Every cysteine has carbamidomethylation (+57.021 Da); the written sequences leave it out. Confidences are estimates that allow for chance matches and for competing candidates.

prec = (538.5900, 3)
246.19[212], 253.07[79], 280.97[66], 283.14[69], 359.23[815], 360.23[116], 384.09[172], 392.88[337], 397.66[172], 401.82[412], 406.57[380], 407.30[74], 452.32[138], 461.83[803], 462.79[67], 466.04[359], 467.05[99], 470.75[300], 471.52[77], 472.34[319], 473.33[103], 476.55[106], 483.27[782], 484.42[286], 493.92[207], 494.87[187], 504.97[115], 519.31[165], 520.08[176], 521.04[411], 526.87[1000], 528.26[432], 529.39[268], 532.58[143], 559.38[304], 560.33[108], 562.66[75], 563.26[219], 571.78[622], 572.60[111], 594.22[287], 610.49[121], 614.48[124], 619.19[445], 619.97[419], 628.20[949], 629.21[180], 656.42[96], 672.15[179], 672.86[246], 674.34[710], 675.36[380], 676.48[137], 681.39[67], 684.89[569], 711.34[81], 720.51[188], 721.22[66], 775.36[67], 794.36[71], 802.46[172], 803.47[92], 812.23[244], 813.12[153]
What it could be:
1) DHPYDPSQDSILAR	99%
Calculated monoisotopic mass: 1612.7481 Da
Precursor error: +0.0 ppm
Cleavages seen: 9 of 13
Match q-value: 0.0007
Protein's organism: Ceratopteris richardii
Annotation:
* 628.20 = b(5)+ or b(11)++
* 359.23 = y(3)+
* 674.34 = y(6)+
* 571.78 = b(10)++
* 684.89 = b(12)++
* 528.26 = b(9)++
* 401.82 = y(7)++
* 675.36 = y(6)+ isotope
* 406.57 = b(7)++
* 472.34 = y(4)+
* 559.38 = y(5)+
* 470.75 = b(8)++
* 812.23 = b(7)+
* 246.19 = y(2)+
* 493.92 = y(9)++
* 720.51 = b(13)++
* 397.66 = b(7)-H2O++
* 802.46 = y(7)+
* 519.31 = b(9)-H2O++
* 813.12 = b(7)+ isotope
* 532.58 = prec-H2O+++
* 360.23 = y(3)+ isotope
* 560.33 = y(5)+ isotope
* 473.33 = y(4)+ isotope
* 803.47 = y(7)+ isotope
* 711.34 = b(13)-H2O++
* 253.07 = b(2)+
* 562.66 = b(10)-H2O++
* 794.36 = b(7)-H2O+
* 681.39 = y(12)++

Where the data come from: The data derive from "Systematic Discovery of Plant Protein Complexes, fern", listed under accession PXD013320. Sample organism: Ceratopteris richardii. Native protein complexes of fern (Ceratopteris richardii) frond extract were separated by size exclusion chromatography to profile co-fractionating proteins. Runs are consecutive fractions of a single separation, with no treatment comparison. Conditions of this sample: run type: fraction series; material: frond extract; extract: native extract, size exclusion chromatography. The digestion used trypsin. The instrument was Orbitrap Fusion. MS2 resolution: low (0.5 m/z tolerance).